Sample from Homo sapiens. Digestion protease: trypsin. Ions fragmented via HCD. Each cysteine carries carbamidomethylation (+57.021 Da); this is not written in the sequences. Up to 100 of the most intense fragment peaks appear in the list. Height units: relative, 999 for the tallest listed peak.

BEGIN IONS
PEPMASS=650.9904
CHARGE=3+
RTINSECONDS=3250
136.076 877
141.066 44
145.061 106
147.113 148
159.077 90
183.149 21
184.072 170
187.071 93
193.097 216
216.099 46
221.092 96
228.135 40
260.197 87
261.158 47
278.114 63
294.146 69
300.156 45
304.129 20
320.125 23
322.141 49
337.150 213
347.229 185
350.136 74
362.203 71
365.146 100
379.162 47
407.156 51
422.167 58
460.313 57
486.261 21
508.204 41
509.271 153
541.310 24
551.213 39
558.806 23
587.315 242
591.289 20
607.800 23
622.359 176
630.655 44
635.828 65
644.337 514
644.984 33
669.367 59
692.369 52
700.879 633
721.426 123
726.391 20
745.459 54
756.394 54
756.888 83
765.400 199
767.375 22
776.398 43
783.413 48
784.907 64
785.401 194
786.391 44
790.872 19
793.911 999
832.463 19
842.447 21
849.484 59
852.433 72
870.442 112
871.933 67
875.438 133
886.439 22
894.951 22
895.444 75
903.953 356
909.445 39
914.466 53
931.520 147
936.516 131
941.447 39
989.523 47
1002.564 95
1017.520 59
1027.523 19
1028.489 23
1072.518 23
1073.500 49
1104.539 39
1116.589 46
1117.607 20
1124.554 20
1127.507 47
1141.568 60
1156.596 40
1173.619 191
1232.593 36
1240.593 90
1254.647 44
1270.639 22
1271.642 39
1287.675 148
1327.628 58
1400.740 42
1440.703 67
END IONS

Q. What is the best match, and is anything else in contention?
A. (+43.01)-TGYGELNGNAGEREISLK
Posterior probability: 99%

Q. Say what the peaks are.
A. y15^2 = 793.911 | Y immonium = 136.076 | y13^2 = 700.879 | y12^2 = 644.337 | y17^2 = 903.953 | y11^2 = 587.315 | internal GY-28 = 193.097 | a3 = 337.150 | y14^2 = 765.400 | y15-17^2 = 785.401 | y11 = 1173.619 | y3 = 347.229 | b2-18 = 184.072 | y1 = 147.113 | y12 = 1287.675 | y8 = 931.520 | y16^2 = 875.438 | b1 = 145.061 | b3 = 365.146 | internal GY = 221.092 | y9 = 1002.564 | internal GE = 187.071 | internal GE-28 = 159.077 | y2 = 260.197 | y14-17^2 = 756.888 | y17-17^2 = 895.444 | internal YGE = 350.136 | y12-17^2 = 635.828 | y15-18^2 = 784.907 | internal GYG = 278.114 | b4 = 422.167 | y4 = 460.313 | y14-18^2 = 756.394 | y6 = 745.459 | y13-17^2 = 692.369 | internal GYGE = 407.156 | internal GEL = 300.156 | y13 = 1400.740 | internal LN = 228.135 | y11-17 = 1156.596 | b5 = 551.213 | precursor-18^3 = 644.984 | y10^2 = 558.806 | y12-17 = 1270.639 | y17-18^2 = 894.951
Looks chimeric with: LRSPSQGGSFSQVIFTNK, 3+, precursor 651.68. Ions: y3 = 362.203 | y4 = 509.271 | b5 = 541.310 | y5 = 622.359 | b6 = 669.367 | y6 = 721.426 | b7 = 726.391 | b8 = 783.413 | y7 = 849.484 | b9 = 870.442 | y8 = 936.516 | b11 = 1104.539